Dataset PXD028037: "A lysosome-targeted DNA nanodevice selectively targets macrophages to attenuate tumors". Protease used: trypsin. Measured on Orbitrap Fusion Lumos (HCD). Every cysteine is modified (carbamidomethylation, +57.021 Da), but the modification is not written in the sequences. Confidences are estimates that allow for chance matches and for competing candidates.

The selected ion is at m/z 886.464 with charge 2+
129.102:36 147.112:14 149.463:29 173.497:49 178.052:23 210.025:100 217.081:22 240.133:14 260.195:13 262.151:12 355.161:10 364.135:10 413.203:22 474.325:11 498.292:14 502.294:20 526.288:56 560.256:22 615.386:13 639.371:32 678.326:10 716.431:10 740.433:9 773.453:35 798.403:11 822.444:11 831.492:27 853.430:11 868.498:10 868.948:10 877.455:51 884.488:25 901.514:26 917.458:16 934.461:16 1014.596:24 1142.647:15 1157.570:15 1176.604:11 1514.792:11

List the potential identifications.
1. EKDEQQLQGTINQLK | very high, 99%

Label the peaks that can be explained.
129.10 -> y1-H2O; 147.11 -> y1; 240.13 -> b2-H2O; 260.20 -> y2; 355.16 -> b3-H2O; 502.29 -> y4; 615.39 -> y5; 716.43 -> y6; 773.45 -> y7; 877.46 -> precursor-H2O++; 884.49 -> y8-NH3; 901.51 -> y8; 1014.60 -> y9; 1142.65 -> y10; 1514.79 -> y13

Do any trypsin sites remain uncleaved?
No cut occurred after K2, so the count is 1.

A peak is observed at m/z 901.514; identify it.
Peak at m/z 901.514, assigned y8: the last 8 residues (QGTINQLK), charge 1+.

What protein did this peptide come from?
Early endosome antigen 1 (Eea1, Q8BL66), residues 951 to 965.